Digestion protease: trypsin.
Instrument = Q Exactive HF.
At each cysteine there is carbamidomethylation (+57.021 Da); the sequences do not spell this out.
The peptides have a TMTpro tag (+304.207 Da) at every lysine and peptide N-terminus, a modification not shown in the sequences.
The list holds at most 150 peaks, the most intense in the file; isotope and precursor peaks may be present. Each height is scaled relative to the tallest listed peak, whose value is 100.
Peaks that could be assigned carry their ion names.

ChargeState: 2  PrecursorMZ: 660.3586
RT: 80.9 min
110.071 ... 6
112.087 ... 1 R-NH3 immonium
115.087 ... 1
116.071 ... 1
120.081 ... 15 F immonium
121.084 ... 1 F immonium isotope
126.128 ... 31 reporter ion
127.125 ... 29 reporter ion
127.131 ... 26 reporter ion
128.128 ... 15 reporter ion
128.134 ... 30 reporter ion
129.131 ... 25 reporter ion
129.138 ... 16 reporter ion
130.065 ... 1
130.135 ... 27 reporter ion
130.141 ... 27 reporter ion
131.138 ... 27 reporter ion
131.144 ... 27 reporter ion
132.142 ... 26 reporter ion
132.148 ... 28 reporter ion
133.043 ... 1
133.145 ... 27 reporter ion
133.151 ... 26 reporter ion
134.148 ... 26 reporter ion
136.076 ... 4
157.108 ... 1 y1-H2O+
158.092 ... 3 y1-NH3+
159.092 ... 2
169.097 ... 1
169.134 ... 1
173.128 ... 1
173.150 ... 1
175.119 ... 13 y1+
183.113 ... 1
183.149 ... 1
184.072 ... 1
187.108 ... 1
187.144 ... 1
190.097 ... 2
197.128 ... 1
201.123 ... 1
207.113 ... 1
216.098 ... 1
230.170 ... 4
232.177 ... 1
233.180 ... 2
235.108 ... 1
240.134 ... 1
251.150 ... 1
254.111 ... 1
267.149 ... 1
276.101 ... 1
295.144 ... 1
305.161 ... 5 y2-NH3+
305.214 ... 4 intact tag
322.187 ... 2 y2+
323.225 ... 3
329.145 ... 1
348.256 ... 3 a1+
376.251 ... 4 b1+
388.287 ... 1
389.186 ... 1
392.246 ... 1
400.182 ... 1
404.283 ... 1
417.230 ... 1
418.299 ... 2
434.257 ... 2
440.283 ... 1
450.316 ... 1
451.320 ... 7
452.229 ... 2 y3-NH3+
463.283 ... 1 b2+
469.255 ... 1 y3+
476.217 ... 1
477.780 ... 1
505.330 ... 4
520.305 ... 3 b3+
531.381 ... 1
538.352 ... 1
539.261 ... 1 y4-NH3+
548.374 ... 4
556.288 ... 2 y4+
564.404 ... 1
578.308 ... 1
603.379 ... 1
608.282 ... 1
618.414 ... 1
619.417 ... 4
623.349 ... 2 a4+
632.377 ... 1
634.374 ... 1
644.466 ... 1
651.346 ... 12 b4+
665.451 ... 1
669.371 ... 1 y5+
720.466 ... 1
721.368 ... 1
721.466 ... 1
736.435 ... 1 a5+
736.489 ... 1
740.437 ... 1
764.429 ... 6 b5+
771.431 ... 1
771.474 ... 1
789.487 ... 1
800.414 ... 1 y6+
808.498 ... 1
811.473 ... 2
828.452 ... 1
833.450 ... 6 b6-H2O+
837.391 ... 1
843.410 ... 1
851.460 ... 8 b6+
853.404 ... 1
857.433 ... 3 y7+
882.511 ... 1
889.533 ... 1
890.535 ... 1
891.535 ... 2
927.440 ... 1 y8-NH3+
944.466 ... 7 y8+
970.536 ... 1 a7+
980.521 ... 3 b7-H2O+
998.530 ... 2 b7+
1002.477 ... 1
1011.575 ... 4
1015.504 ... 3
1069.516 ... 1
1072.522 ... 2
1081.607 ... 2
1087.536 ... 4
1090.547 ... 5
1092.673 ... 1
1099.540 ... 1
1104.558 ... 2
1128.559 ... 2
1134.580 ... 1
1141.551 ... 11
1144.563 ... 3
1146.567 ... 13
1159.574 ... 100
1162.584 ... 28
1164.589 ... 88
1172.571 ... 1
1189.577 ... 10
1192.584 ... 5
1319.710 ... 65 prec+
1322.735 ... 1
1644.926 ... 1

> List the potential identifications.
ASGMLSFFR, firm

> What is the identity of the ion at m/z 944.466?
m/z 944.466 is y8+: the last 8 residues (SGMLSFFR), charge 1+.

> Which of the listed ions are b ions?
b1, b2, b3, b4, b5, b6 and b7.

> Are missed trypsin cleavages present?
None.